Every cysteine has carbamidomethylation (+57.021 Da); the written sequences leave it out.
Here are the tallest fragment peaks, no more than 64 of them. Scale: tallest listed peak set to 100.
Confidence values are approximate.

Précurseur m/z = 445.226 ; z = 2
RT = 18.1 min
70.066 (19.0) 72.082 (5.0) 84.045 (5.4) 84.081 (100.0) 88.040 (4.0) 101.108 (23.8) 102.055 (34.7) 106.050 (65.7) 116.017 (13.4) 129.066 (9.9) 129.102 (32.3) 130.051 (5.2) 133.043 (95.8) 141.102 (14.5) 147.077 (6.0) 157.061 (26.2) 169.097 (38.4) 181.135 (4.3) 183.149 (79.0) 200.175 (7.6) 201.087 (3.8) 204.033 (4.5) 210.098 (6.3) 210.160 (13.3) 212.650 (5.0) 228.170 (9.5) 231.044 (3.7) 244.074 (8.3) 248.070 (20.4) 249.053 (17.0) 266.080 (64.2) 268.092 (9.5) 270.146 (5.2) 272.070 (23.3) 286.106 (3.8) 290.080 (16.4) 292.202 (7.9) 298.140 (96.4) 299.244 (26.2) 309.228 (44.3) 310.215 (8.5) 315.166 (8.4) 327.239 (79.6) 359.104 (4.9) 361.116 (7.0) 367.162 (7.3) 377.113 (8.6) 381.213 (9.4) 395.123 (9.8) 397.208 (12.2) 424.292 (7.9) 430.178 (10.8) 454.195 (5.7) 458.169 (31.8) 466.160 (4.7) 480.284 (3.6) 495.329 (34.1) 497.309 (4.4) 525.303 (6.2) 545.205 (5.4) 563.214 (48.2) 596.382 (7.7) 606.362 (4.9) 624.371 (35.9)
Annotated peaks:
84.081	immonium K-NH3
298.140	PAE internal
133.043	immonium C(cam)
327.239	b3
106.050	y1
266.080	y2
563.214	y5
309.228	b3-H2O
169.097	PA internal
624.371	b6
102.055	immonium E
495.329	b5
458.169	PAEC internal
299.244	a3
101.108	a1
272.070	EC-H2O internal
248.070	y2-H2O
70.066	immonium P
290.080	EC internal
141.102	PA-CO internal
210.160	b2-H2O
397.208	VPAE internal
395.123	y3
228.170	b2
377.113	y3-H2O
310.215	b3-NH3
424.292	b4
200.175	a2
361.116	AEC internal
545.205	y5-H2O
84.045	immonium E-H2O
72.082	immonium V
212.650	b4++
606.362	b6-H2O
466.160	y4
88.040	y1-H2O
201.087	AE internal
Putative IDs:
- KVVPAECS (confidence 0.99)
PTMs: only the fixed ones
Elemental formula: C37H64N10O13S
Calculated monoisotopic mass: 888.4375 Da
Share of listed intensity explained: 77%
Cleavages seen: 6 of 7
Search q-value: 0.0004

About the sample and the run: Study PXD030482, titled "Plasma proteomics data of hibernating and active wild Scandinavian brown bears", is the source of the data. Material from Ursus arctos arctos was analysed. Digestion of the proteins employed trypsin. The measurements used Q Exactive HF as the mass spectrometer and HCD for fragmentation.